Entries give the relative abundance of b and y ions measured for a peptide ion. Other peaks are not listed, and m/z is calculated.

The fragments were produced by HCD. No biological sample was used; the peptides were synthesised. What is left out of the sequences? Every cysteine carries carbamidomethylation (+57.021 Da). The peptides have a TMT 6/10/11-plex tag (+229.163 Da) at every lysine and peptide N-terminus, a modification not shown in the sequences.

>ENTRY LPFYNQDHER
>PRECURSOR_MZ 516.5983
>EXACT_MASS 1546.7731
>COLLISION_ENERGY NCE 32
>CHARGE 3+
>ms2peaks
587.375=100 [b3]
343.254=62 [b1]
441.220=32 [y3]
798.349=30 [y6]
556.247=25 [y4]
750.439=23 [b4]
684.306=21 [y5]
175.119=16 [y1]
221.114=9 [y3++]
304.162=9 [y2]
864.482=9 [b5]
961.412=8 [y7]
399.678=7 [y6++]
440.307=7 [b2]
603.270=5 [y9++]
481.210=4 [y7++]
278.627=3 [y4++]
1107.567=3 [b7]
342.657=2 [y5++]
622.817=1 [b8++]

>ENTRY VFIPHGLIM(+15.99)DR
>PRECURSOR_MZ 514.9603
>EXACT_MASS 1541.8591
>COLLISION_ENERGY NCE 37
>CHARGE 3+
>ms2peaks
589.391=100 [b3]
476.307=69 [b2]
440.766=23 [b6++]
720.371=19 [y6]
175.119=18 [y1]
329.239=16 [b1]
412.255=13 [b5++]
429.219=6 [y7++]
497.308=6 [b7++]
857.430=5 [y7]
550.265=4 [y4]
663.349=3 [y5]
686.444=3 [b4]
954.483=3 [y8]
290.146=2 [y2]
477.745=2 [y8++]
553.850=2 [b8++]
437.181=1 [y3]

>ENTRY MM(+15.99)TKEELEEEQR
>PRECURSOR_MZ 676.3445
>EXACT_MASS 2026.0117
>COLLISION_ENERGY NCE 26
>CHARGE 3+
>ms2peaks
862.928=100 [b10++]
303.178=98 [y2]
733.885=30 [b8++]
175.119=29 [y1]
798.407=26 [b9++]
612.822=23 [b6++]
709.870=20 [y9++]
432.220=19 [y3]
548.301=19 [b5++]
561.263=17 [y4]
926.957=14 [b11++]
803.389=13 [y6]
669.364=10 [b7++]
690.305=10 [y5]
932.432=8 [y7]
361.211=7 [b1]
833.911=7 [y11++]

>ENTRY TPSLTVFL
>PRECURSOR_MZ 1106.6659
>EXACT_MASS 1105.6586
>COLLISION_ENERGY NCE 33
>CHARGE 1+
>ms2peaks
729.434=100 [b5]
331.218=98 [b1]
828.503=71 [b6]
628.387=56 [b4]
975.571=34 [b7]
515.303=33 [b3]
776.455=16 [y7]
279.170=6 [y2]
479.286=1 [y4]

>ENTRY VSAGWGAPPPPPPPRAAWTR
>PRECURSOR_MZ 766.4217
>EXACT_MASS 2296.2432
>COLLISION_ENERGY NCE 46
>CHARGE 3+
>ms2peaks
787.430=100 [b6]
544.329=58 [b4]
858.467=58 [b7]
329.239=35 [b1]
416.271=31 [b2]
487.308=27 [b3]
175.119=24 [y1]
730.409=21 [b5]
623.346=16 [y11++]
574.820=15 [y10++]
526.293=11 [y9++]
604.320=6 [y5]
671.873=6 [y12++]
1051.580=6 [y9]
1148.632=6 [y10]
877.468=5 [y16++]
857.474=4 [y7]
1245.685=4 [y11]
477.767=3 [y8++]
533.283=3 [y4]
954.527=3 [y8]
1052.573=3 [b9]
1149.625=3 [b10]
1246.678=3 [b11]
276.167=2 [y2]
429.241=2 [y7++]
462.246=2 [y3]
1342.738=2 [y12]

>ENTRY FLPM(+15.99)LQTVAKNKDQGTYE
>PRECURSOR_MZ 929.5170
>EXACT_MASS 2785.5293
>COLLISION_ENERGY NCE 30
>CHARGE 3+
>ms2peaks
490.323=100 [b2]
377.239=63 [b1]
859.507=21 [b11++]
1149.114=16 [y16++]
806.441=11 [y10++]
802.486=10 [b10++]
855.975=10 [y11++]
770.922=8 [y9++]
906.499=8 [y12++]
597.251=7 [y5]
734.411=6 [b4]
847.495=6 [b5]
1183.579=5 [y8]
1205.656=5 [y17++]
311.124=4 [y2]
970.528=4 [y13++]
1027.070=4 [y14++]
1095.650=4 [b13++]
1069.536=3 [y7]
587.375=2 [b3]
975.553=2 [b6]
1246.707=2 [b9]
469.193=1 [y4]

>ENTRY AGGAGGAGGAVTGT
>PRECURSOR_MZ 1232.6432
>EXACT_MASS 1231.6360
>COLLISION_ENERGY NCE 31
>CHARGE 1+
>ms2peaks
671.367=100 [b7]
600.330=44 [b6]
1056.564=35 [b12]
728.389=34 [b8]
955.516=33 [b11]
543.309=19 [b5]
415.250=16 [b3]
486.287=14 [b4]
301.207=13 [b1]
1113.585=12 [b13]
358.229=10 [b2]

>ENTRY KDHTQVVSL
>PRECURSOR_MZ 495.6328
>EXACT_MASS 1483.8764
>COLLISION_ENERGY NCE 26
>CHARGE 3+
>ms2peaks
584.348=100 [b6++]
633.882=71 [b7++]
534.814=57 [b5++]
219.134=37 [y2]
677.398=15 [b8++]
132.102=10 [y1]
470.784=6 [b4++]
420.261=4 [b3++]
351.731=3 [b2++]
318.202=2 [y3]
702.455=2 [b2]

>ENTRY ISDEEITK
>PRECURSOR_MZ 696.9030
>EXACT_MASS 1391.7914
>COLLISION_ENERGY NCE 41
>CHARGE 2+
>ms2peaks
545.313=100 [b3]
803.398=92 [b5]
376.276=78 [y1]
477.323=68 [y2]
343.254=59 [b1]
674.356=46 [b4]
590.407=32 [y3]
916.482=29 [b6]
1050.552=28 [y7]
848.493=26 [y5]
719.450=21 [y4]
430.286=20 [b2]
963.520=13 [y6]
1017.530=7 [b7]

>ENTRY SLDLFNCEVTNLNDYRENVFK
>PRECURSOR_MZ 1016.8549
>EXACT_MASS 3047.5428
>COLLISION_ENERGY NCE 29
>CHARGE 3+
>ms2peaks
592.835=100 [y7++]
545.313=58 [b3]
1252.626=44 [y18++]
658.397=19 [b4]
376.276=18 [y1]
1196.084=18 [y17++]
805.466=16 [b5]
1122.549=16 [y16++]
523.344=14 [y2]
1208.582=14 [b8]
1864.895=14 [b14]
317.202=12 [b1]
920.991=12 [y13++]
1310.139=12 [y19++]
871.457=10 [y12++]
919.509=10 [b6]
1184.662=10 [y7]
1307.650=10 [b9]
430.286=9 [b2]
1065.528=9 [y15++]
736.456=8 [y4]
865.498=8 [y5]
985.513=7 [y14++]
1366.681=7 [y20++]
1263.610=6 [b19++]
1214.076=5 [b18++]
1337.144=5 [b20++]
650.348=4 [y8++]
707.370=4 [y9++]
763.912=4 [y10++]
820.933=4 [y11++]
1079.539=4 [b7]
1092.533=4 [b16++]
1408.698=4 [b10]
1413.732=4 [y9]
1741.907=4 [y12]
622.413=3 [y3]
1157.055=3 [b17++]
1522.741=3 [b11]
1635.825=3 [b12]
511.303=2 [y6++]
1299.689=2 [y8]
1526.816=2 [y10]
1640.859=2 [y11]
1749.868=2 [b13]

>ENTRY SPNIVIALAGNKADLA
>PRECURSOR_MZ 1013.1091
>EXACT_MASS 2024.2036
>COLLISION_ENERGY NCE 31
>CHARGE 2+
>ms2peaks
912.043=100 [b14++]
317.202=80 [b1]
740.450=55 [b5]
854.530=49 [b13++]
641.382=47 [b4]
1172.684=37 [y10]
917.525=35 [y7]
853.534=34 [b6]
968.585=34 [b15++]
988.562=30 [y8]
924.572=29 [b7]
1285.768=25 [y11]
1037.656=21 [b8]
819.011=19 [b12++]
1384.836=17 [y12]
1101.646=15 [y9]
528.298=14 [b3]
746.461=14 [y5]
1108.693=10 [b9]
860.504=9 [y6]
1709.016=9 [y15]

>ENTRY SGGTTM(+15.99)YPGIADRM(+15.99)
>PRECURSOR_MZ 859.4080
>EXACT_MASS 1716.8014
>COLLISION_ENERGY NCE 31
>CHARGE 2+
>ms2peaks
322.154=100 [y2]
317.202=56 [b1]
775.377=49 [y7]
943.439=46 [b7]
776.885=43 [b13++]
780.376=34 [b6]
633.341=29 [b5]
532.293=28 [b4]
431.245=20 [b3]
374.224=17 [b2]
1396.662=16 [b12]
166.053=15 [y1]
938.440=12 [y8]
1210.598=12 [b10]
508.218=10 [y4]
678.324=8 [y6]
1097.513=7 [b9]
437.181=6 [y3]